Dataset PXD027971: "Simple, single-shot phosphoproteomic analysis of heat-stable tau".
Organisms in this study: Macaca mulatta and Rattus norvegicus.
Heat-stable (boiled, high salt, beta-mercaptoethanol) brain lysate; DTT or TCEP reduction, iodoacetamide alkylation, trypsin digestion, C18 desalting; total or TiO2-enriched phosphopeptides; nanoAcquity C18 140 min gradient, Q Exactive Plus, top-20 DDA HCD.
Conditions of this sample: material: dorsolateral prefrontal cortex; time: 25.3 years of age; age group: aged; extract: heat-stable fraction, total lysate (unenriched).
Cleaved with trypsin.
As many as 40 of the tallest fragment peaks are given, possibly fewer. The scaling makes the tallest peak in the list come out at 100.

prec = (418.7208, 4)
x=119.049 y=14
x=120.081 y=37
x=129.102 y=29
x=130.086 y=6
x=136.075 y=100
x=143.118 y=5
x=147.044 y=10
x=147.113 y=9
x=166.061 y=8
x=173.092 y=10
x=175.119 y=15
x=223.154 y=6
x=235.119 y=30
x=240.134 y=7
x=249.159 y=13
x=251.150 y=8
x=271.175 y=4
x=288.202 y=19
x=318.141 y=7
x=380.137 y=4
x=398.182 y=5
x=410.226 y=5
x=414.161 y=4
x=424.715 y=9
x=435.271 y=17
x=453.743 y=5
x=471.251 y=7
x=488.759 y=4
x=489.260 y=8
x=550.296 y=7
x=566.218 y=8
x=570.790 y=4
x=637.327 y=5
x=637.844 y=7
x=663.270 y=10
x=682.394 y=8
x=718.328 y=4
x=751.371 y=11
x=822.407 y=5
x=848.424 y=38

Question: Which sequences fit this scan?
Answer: YPHLGQKPGGSDFLR
Match probability: 0.99
Close rivals: none

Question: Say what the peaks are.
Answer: Imm-F 120.08; Imm-Y 136.08; y1 175.12; int(HL-CO) 223.15; int(PH) 235.12; int(HL) 251.15; y2-NH3 271.18; y2 288.20; b3 398.18; int(PGGSD) 414.16; y8++ 424.72; y3 435.27; y13+++ 471.25; y9++ 488.76; y4 550.30; y5 637.33; y12++ 637.84; y7 751.37; y8 848.42

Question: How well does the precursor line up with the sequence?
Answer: The m/z calculates to 418.7205, so the error is +0.7 ppm.